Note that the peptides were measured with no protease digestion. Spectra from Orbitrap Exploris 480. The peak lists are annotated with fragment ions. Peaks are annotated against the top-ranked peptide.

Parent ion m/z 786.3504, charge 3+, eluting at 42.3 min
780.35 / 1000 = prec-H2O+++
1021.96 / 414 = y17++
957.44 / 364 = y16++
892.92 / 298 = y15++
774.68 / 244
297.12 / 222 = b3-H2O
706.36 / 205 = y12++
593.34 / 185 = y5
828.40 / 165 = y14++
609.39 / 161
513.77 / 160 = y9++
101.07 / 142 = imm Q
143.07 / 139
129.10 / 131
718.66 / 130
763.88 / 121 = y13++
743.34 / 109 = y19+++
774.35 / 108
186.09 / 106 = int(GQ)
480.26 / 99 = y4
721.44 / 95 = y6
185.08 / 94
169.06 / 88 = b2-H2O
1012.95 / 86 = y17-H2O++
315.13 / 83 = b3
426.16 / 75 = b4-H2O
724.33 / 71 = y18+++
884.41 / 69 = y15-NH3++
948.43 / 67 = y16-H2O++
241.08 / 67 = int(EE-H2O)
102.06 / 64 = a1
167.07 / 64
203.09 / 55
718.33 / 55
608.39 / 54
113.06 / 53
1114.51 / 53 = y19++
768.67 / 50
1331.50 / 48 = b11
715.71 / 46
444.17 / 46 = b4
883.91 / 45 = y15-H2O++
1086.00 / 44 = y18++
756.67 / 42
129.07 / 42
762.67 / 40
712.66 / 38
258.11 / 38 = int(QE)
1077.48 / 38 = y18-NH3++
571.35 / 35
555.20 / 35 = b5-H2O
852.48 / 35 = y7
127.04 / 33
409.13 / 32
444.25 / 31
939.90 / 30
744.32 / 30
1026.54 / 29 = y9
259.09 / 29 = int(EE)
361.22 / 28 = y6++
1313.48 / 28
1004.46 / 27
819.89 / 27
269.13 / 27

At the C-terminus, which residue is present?
Residue: alanine (A).

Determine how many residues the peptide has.
A total of 20 residues.

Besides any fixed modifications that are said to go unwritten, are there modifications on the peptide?
No, there is none to report.

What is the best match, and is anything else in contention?
EGQEEEEDNRDSSMKLSFRA (prob. 0.99)